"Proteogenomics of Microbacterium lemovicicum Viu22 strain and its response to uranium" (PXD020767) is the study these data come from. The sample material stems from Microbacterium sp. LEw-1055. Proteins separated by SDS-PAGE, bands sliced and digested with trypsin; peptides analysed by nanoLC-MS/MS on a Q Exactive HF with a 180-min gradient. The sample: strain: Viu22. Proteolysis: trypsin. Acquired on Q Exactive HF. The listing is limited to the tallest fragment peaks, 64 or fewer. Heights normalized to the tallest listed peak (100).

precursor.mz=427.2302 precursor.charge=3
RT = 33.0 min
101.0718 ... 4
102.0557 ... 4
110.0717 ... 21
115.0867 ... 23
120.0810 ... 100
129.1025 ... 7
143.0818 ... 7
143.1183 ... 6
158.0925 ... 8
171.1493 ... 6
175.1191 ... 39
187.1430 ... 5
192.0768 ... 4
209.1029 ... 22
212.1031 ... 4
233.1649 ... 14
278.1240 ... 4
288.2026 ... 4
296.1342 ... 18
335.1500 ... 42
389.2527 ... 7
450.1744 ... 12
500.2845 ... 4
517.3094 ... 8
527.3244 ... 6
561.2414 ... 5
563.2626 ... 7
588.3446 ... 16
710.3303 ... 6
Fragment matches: 101.0718 is immonium Q | 102.0557 is immonium E | 110.0717 is immonium H | 158.0925 is y1-NH3 | 175.1191 is y1 | 209.1029 is b2 | 278.1240 is b3-H2O | 288.2026 is y2 | 296.1342 is b3 | 389.2527 is y3 | 500.2845 is y4-NH3 | 517.3094 is y4 | 561.2414 is b6-H2O | 588.3446 is y5
Candidates:
1) AHSPEGLAQTLR (secure)
Modified residues: none; Neutral mass: 1278.669 Da